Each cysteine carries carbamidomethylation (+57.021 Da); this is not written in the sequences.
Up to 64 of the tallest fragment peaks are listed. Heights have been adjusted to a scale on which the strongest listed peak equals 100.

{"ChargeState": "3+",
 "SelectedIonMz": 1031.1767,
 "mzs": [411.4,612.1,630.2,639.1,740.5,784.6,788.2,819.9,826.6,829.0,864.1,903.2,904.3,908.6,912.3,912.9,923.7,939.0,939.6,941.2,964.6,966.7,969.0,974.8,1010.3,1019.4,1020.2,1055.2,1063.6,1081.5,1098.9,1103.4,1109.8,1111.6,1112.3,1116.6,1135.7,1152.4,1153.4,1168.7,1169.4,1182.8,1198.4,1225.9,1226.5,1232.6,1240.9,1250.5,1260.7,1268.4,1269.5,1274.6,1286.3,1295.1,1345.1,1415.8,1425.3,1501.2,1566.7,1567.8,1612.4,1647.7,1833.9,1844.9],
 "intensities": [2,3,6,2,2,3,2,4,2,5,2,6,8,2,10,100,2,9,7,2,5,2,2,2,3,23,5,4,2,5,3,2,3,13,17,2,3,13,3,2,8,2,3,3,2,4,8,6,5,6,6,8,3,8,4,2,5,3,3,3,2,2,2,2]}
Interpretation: AGS(ph)ATSSLDGGAAAAPARPSGPPPQVGAPLGTPK
Confidence: possible
Other candidates: AGSATS(ph)SLDGGAAAAPARPSGPPPQVGAPLGTPK [unlikely]; AGSAT(ph)SSLDGGAAAAPARPSGPPPQVGAPLGTPK [unlikely]; AGSATSS(ph)LDGGAAAAPARPSGPPPQVGAPLGTPK [unlikely]
Neutral mass: 3090.508 Da
Assigned peaks (best match): y8 at 740.5, y18^2+ at 864.1, y19^2+ at 912.9, y20-18^2+ at 939.0, y22^2+ at 1019.4, y25^2+ at 1111.6, y26^2+ or a14 at 1169.4, y27^2+ at 1225.9, b15-18 at 1250.5, b15 at 1268.4, y28^2+ at 1269.5, b21 at 1833.9

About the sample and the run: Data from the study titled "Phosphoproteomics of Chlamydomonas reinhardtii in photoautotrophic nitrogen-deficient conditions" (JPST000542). The sample: organism: Chlamydomonas reinhardtii; material: cells; genotype: wild type; medium: photoautotrophic, nitrogen-deficient, air with 5% CO2. Proteins were subjected to digestion with trypsin. Mass spectrometer: LTQ Orbitrap. Fragment m/z values are accurate only to about 0.5.